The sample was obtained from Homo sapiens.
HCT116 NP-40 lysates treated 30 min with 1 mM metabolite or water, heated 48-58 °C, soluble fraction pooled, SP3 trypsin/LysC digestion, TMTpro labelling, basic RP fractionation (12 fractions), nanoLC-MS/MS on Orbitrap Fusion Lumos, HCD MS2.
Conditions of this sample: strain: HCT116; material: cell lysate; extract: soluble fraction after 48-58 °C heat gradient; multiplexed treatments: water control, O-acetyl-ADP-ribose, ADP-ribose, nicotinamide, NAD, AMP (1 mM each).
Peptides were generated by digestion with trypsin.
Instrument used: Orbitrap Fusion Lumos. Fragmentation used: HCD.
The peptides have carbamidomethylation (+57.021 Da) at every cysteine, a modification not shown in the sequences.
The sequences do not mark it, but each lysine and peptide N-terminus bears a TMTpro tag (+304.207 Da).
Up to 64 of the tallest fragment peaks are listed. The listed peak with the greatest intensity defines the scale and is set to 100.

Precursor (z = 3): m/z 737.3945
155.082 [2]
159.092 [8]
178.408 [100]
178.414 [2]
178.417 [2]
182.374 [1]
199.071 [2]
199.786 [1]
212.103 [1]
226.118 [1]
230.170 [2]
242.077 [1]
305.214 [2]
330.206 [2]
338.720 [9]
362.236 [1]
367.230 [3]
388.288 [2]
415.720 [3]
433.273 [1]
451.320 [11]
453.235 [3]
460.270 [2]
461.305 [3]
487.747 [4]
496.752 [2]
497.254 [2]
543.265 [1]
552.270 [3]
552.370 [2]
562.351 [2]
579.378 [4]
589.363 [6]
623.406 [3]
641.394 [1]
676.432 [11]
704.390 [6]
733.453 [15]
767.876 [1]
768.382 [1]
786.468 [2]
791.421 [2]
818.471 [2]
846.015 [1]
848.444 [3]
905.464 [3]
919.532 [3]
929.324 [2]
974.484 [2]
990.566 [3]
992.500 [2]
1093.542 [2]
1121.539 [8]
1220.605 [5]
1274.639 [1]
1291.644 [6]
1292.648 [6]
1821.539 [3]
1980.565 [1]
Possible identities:
* GVQDSGGSEVAWGPQK - confident
PTMs: only the fixed ones
Chemical formula: C84[13C]14H154N22[15N]4O31
Matched intensity: 47%
Backbone bonds with an ion: 15 of 15
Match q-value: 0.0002
Organism: Homo sapiens
Precursor neutral mass: 2209.162 Da
Residues the ladder does not order: none
Marked peaks:
155.082,int. GP
159.092,W immonium
226.118,int. PQ
305.214,cleaved tag
330.206,y(3)-NH3++
338.720,y(3)++
362.236,b(1)
367.230,y(4)++
451.320,y(1)
460.270,y(5)++
461.305,b(2)
562.351,y(2)-NH3
579.378,y(2)
589.363,b(3)
676.432,y(3)
704.390,b(4)
733.453,y(4)
791.421,b(5)
848.444,b(6)
905.464,b(7)
919.532,y(5)
974.484,b(8)-H2O
990.566,y(6)
992.500,b(8)
1093.542,a(9)
1121.539,b(9)
1220.605,b(10)
1291.644,b(11)
1292.648,b(11) M+1